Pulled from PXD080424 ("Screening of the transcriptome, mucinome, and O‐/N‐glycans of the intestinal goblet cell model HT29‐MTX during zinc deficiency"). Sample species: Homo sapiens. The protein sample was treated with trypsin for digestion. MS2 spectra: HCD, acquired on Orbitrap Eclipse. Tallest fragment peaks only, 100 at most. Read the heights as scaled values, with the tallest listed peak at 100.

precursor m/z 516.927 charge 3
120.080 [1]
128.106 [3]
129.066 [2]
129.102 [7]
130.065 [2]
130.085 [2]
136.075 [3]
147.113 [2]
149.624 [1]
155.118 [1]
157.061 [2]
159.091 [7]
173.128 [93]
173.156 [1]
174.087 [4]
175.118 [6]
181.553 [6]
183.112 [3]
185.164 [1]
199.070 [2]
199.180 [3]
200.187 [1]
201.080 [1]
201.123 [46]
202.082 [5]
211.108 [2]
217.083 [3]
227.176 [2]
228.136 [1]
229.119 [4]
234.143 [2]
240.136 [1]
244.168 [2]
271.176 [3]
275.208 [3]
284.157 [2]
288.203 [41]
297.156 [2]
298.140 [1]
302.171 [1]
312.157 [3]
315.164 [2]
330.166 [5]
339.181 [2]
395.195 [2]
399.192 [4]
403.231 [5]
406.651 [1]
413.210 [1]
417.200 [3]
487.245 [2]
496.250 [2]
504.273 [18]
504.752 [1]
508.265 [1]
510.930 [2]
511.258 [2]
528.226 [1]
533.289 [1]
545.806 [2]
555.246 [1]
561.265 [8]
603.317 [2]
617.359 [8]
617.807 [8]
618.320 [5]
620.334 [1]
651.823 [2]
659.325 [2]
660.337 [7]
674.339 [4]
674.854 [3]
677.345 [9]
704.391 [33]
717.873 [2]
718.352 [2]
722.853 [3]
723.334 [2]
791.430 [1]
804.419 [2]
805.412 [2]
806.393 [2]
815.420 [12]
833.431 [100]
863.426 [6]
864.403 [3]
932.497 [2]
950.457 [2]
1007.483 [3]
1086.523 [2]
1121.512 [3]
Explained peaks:
  147.113 y1
  275.208 y2
  533.289 y4
  620.334 y5
  677.345 y6
  339.181 y6^2+
  863.426 y7
  950.457 y8
  1007.483 y9
  1121.512 y10
  561.265 y10^2+
  617.807 y11^2+
  674.339 y12^2+
  717.873 y13^2+
  202.082 b2
  315.164 b3
  129.102 y1-H2O
  130.085 y1-NH3
  659.325 y6-H2O
  330.166 y6-H2O^2+
  297.156 b3-H2O
  298.140 b3-NH3
  174.087 a2
  510.930 precursor-H2O^3+
  511.258 precursor-NH3^3+
  159.091 imm(W)
Interpretation: NSLLNGSWGSEEKK
Conf.: firm, 99%
Not ruled out: none found
PTMs: none
Formula: C66H105N19O24
Theoretical neutral mass: 1547.7580 Da
Share of listed intensity explained: 16%
Backbone bonds with an ion: 12 of 13
Taxon: Homo sapiens
Measured neutral mass: 1547.759 Da
Order not fixed by the main ion series: none